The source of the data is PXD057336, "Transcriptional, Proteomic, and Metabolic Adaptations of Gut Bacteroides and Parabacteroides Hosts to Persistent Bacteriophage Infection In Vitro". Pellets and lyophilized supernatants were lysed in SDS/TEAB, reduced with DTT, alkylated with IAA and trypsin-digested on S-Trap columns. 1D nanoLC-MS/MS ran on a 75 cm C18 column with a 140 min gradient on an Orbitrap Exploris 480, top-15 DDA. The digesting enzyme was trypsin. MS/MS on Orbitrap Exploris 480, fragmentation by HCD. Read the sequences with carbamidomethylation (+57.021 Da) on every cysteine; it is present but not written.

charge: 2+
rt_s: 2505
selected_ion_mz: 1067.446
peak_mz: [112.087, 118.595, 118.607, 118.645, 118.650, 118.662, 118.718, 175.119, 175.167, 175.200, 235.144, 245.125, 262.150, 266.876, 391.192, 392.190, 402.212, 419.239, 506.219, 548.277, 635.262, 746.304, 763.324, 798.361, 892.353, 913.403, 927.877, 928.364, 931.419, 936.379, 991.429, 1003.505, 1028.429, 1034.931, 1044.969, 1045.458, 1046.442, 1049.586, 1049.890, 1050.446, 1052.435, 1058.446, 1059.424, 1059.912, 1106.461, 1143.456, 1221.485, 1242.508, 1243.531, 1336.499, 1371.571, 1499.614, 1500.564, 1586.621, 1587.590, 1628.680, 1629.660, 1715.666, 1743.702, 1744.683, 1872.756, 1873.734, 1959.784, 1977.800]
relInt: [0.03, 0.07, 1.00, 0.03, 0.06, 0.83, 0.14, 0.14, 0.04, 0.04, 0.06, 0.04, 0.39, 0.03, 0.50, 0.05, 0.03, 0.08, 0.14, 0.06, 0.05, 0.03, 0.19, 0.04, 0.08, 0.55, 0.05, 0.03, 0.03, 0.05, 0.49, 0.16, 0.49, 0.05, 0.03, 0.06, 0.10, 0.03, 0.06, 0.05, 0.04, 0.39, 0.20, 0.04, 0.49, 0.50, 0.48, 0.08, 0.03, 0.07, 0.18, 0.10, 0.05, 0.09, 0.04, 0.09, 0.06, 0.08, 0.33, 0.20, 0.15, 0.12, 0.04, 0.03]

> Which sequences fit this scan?
VYRESYDDDVEQEDESR, probability 99%

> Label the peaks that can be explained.
112.087 is immonium R-NH3, 175.119 is y1+, 235.144 is a2+, 245.125 is b2-H2O+, 262.150 is y2+, 391.192 is y3+, 402.212 is b3-NH3+, 419.239 is b3+, 506.219 is y4+, 548.277 is b4+, 635.262 is y5+, 746.304 is y6-NH3+, 763.324 is y6+, 892.353 is y7+, 913.403 is b7+, 927.877 is b15-H2O++, 928.364 is b15-NH3++, 936.379 is y15++, 991.429 is y8+, 1028.429 is b8+, 1058.446 is parent-H2O++, 1106.461 is y9+, 1143.456 is b9+, 1221.485 is y10+, 1242.508 is b10+, 1336.499 is y11+, 1371.571 is b11+, 1499.614 is b12+, 1586.621 is y13+, 1628.680 is b13+, 1715.666 is y14+, 1743.702 is b14+, 1872.756 is b15+, 1959.784 is b16+

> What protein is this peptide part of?
DNA topoisomerase 1 (topA, A0AB37MI84, Bacteroides intestinalis), residues 404 to 420.

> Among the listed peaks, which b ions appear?
b3, b4, b7, b8, b9, b10, b11, b12, b13, b14, b15 and b16.

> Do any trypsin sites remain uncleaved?
Yes, 1: after R3.

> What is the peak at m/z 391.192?
The peak at m/z 391.192 is the ion y3+, which here means the last 3 residues (ESR), charge 1+.